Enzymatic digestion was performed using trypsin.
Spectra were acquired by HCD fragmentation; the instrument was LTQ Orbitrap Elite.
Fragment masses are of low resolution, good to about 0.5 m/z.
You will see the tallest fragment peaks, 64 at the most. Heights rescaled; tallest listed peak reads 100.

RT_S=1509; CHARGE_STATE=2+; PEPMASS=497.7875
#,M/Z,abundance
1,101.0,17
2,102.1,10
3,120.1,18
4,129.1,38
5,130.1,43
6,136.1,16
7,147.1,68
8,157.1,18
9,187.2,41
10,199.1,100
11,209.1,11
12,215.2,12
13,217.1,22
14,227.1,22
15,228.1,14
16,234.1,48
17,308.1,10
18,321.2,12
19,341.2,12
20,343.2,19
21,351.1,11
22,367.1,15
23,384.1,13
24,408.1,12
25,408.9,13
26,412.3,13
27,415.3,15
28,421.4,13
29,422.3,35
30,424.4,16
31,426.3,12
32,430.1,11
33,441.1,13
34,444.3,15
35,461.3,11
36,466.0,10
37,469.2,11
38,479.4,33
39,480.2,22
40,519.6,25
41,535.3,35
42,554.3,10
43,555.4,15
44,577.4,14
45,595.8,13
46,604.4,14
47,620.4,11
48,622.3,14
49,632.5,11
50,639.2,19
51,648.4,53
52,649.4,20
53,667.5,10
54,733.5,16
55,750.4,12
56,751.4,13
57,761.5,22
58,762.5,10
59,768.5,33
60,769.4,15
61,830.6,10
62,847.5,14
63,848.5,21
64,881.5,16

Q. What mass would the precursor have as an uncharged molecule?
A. The m/z less the proton mass (1.00728), all multiplied by 2, is 993.560 Da.

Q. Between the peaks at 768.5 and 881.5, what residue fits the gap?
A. With a residue mass of 113.1, leucine or isoleucine (L/I) matches the gap of 113.0.

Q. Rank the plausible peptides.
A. LLNVHAISQ (0.99)

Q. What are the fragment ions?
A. 129.1 is y1-H2O; 130.1 is y1-NH3; 147.1 is y1; 199.1 is a2; 209.1 is b2-H2O; 217.1 is y2-NH3; 227.1 is b2; 234.1 is y2; 341.2 is b3; 422.3 is b4-H2O; 555.4 is y5; 577.4 is b5; 648.4 is b6; 649.4 is b6 isotope; 750.4 is y7-H2O; 751.4 is y7-NH3; 761.5 is b7; 762.5 is b7 isotope; 768.5 is y7; 769.4 is y7 isotope; 830.6 is b8-H2O; 848.5 is b8; 881.5 is y8

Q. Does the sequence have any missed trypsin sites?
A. None present.